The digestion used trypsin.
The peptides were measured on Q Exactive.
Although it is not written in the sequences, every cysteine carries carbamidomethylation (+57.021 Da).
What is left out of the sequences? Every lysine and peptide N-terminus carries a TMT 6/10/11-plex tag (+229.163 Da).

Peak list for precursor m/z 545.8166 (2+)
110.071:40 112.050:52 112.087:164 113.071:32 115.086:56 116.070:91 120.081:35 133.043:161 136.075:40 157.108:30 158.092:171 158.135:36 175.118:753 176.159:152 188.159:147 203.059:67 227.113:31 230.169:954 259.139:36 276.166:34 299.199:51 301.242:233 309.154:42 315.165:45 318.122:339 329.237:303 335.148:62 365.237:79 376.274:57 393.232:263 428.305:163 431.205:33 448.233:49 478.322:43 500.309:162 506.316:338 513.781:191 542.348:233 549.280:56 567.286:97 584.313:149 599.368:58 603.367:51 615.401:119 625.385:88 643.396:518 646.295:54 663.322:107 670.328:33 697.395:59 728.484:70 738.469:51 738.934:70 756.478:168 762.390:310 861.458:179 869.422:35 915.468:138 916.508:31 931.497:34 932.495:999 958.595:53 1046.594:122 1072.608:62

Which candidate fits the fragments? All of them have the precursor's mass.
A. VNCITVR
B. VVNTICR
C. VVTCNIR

Best fit: B
Count the b and y ions that match: 4 for A, 12 for B and 6 for C.

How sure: almost certain
Peak annotations: 175.118 y1, 335.148 y2, 448.233 y3, 549.280 y4, 663.322 y5, 762.390 y6, 329.237 b1, 428.305 b2, 542.348 b3, 643.396 b4, 756.478 b5, 916.508 b6, 157.108 y1-H2O, 158.092 y1-NH3, 318.122 y2-NH3, 431.205 y3-NH3, 646.295 y5-NH3, 625.385 b4-H2O, 738.469 b5-H2O, 301.242 a1, 615.401 a4, 728.484 a5, 315.165 internal VNT, 112.087 imm R-NH3, 133.043 imm C(cam), 230.169 whole tag